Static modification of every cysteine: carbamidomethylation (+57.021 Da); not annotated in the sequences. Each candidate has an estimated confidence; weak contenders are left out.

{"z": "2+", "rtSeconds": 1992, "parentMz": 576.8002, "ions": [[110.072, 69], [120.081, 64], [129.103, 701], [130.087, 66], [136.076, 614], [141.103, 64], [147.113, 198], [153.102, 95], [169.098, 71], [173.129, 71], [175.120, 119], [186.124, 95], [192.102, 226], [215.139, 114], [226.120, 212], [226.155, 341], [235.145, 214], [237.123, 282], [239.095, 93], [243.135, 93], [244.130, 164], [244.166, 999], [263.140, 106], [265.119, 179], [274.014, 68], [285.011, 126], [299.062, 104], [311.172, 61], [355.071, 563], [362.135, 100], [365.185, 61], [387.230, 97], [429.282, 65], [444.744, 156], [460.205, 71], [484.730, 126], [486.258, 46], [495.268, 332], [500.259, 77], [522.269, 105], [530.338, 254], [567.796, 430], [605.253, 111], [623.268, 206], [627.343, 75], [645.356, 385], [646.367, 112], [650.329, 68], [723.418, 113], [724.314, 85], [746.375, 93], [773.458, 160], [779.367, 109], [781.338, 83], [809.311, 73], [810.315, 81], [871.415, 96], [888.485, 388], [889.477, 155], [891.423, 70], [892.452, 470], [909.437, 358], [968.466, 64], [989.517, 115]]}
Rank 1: YTDKDTGKPK
Confidence: firm, 99%
Share of listed intensity explained: 62%
Backbone bonds with an ion: 9 of 9
From protein: TATA-binding protein-associated factor 2N (TAF15, Q92804)
Organism: Homo sapiens
Peaks accounted for: 129.103 -> y1-H2O | 130.087 -> y1-NH3 | 136.076 -> Imm-Y | 147.113 -> y1 | 186.124 -> int(GK) | 226.155 -> y2-H2O | 237.123 -> a2 | 244.130 -> int(DK) | 244.166 -> y2 | 265.119 -> b2 | 362.135 -> b3-H2O | 387.230 -> y7++ | 429.282 -> y4 | 444.744 -> y8++ | 460.205 -> int(TDKD) | 486.258 -> y9-H2O++ | 495.268 -> y9++ | 530.338 -> y5 | 567.796 -> p-H2O++ | 605.253 -> b5-H2O | 623.268 -> b5 | 627.343 -> y6-H2O | 645.356 -> y6 | 724.314 -> b6 | 773.458 -> y7 | 781.338 -> b7 | 888.485 -> y8 | 891.423 -> b8-H2O | 909.437 -> b8 | 989.517 -> y9

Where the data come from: Species sampled: Homo sapiens. Fragmentation method: HCD.